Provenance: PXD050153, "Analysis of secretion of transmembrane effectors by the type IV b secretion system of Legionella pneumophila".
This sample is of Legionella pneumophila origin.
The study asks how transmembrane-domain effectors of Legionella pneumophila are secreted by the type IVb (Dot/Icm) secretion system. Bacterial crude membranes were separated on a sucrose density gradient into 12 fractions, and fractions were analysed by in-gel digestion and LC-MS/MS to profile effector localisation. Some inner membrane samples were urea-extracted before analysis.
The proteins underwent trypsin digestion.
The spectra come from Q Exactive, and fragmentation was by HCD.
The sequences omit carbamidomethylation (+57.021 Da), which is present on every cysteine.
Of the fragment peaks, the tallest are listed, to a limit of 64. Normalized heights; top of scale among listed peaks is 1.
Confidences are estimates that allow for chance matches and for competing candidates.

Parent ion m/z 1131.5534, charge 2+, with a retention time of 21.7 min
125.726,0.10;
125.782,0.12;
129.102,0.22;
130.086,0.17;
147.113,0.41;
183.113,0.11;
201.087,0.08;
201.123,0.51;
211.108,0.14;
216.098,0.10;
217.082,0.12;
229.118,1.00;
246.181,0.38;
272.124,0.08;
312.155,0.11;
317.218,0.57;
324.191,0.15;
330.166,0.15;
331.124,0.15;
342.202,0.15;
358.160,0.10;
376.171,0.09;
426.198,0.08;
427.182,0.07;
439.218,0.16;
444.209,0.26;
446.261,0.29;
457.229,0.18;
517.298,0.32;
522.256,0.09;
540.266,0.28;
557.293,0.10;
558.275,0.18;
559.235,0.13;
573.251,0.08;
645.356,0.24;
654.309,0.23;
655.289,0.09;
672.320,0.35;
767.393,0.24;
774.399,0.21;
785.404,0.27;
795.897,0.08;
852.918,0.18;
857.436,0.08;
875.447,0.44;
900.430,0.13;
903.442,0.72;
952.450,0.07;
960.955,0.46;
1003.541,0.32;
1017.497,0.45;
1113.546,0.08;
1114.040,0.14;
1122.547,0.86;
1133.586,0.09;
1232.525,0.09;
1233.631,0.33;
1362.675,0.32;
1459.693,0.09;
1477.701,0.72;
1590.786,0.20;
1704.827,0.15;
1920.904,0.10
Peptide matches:
- EVIDTNIDETEKTEQAEAVK (99%)
Molecular formula: C94H156N24O40; Calculated monoisotopic mass: 2261.0911 Da; Error: +0.5 ppm; Explained intensity: 91%; Cleavages seen: 17 of 19; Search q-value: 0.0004; Protein match: Glycerol-3-phosphate acyltransferase (plsY, Q5ZT09); Residues: 220-239; Observed mass: 2261.092 Da
Labelled peaks: 129.102: y1-H2O; 130.086: y1-NH3; 147.113: y1; 201.087: int AE; 201.123: a2; 211.108: b2-H2O; 216.098: int TN; 217.082: int DT; 229.118: b2; 246.181: y2; 272.124: int AEA; 312.155: int IDT-H2O; 317.218: y3; 324.191: b3-H2O; 330.166: int IDT; 331.124: int DTN; 342.202: b3; 358.160: int IDE; 439.218: b4-H2O; 444.209: int IDTN; 446.261: y4; 457.229: b4; 517.298: y5; 540.266: b5-H2O; 558.275: b5; 645.356: y6; 654.309: b6-H2O; 655.289: b6-NH3; 672.320: b6; 767.393: b7-H2O; 774.399: y7; 785.404: b7; 795.897: y14^2; 852.918: y15^2; 857.436: y8-H2O; 875.447: y8; 900.430: b8; 903.442: y16^2; 952.450: y17-NH3^2; 960.955: y17^2; 1003.541: y9; 1017.497: y18^2; 1122.547: precursor-H2O^2; 1233.631: y11; 1362.675: y12; 1459.693: y13-H2O; 1477.701: y13; 1590.786: y14; 1704.827: y15; 1920.904: y17